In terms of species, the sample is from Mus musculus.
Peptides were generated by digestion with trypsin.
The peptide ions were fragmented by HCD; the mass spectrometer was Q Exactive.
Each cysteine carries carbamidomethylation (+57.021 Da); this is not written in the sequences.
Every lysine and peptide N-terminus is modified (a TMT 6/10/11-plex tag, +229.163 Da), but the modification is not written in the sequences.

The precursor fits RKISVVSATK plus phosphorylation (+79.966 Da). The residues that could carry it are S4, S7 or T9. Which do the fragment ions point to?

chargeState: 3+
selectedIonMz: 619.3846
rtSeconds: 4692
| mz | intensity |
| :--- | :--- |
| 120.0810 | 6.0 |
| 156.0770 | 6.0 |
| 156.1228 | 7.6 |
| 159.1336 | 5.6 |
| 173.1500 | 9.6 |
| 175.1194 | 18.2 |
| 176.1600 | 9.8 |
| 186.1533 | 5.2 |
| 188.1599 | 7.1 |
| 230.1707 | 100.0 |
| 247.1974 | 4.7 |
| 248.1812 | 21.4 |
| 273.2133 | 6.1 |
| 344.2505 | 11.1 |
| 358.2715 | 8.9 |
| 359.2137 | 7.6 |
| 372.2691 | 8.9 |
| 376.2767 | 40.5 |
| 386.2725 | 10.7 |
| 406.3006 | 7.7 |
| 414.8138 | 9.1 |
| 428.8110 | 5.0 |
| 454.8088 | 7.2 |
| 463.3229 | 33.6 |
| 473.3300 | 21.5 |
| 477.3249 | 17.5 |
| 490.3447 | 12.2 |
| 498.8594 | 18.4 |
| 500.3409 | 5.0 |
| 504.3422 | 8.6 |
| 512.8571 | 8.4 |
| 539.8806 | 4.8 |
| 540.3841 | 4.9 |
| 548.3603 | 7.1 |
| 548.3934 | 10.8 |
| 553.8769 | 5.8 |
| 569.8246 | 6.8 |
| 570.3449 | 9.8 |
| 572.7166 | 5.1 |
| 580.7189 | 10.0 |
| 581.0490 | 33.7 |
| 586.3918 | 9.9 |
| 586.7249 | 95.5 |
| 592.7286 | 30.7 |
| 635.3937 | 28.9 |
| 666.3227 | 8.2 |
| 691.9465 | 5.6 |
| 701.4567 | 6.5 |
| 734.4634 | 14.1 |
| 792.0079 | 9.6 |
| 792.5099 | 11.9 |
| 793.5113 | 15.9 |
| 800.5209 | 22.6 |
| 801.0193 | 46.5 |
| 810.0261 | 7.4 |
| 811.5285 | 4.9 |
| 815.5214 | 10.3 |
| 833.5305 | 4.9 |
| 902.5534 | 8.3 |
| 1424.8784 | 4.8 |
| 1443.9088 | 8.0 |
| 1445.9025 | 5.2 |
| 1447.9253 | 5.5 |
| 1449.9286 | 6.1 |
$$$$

There is a fit between y4 at 635.3937, y5 at 734.4634 and y6 at 833.5305 and S4, and none between y4 at 635.3937, y5 at 734.4634 and y6 at 833.5305 and S7. Looking at y2 at 477.3249, y4 at 635.3937 and y5 at 734.4634, the match is with S4, not with T9. The site is S4, that is, RKIS(ph)VVSATK.

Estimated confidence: very high
Peak identities: tag ion 230.1707, b2++ 372.2691, y1 376.2767, b1 386.2725, b3++ 428.8110, b4-H3PO4++ 463.3229, y2 477.3249, b5-H3PO4++ 512.8571, y3 548.3603, prec-H3PO4+++ 586.7249, y4 635.3937, b9-H3PO4++ 691.9465, y5 734.4634, y6-H2O 815.5214, y6 833.5305, y7-H3PO4 902.5534